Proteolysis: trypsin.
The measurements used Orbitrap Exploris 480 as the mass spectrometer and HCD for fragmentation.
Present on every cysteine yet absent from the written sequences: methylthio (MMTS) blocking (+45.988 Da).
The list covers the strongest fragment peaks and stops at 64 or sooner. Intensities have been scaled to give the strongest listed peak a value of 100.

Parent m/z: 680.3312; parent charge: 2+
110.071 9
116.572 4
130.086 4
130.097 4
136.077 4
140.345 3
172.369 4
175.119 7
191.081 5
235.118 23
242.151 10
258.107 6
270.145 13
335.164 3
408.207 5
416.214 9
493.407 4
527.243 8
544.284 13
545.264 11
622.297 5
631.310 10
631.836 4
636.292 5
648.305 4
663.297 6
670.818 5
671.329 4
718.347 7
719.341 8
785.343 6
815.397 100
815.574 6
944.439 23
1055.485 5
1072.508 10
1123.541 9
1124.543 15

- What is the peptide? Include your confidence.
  {"SSLQEPSSPGQSR": 0.99}

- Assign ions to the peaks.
  y1 175.119, y5 544.284, y6 631.310, y7 718.347, y8 815.397, y8++ 408.207, y9 944.439, y10 1072.508, b4 416.214, b5 545.264, y10-NH3 1055.485, b3-H2O 270.145, b5-H2O 527.243, prec-H2O++ 671.329, LQ internal 242.151, QE internal 258.107

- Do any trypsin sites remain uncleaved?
  None were missed.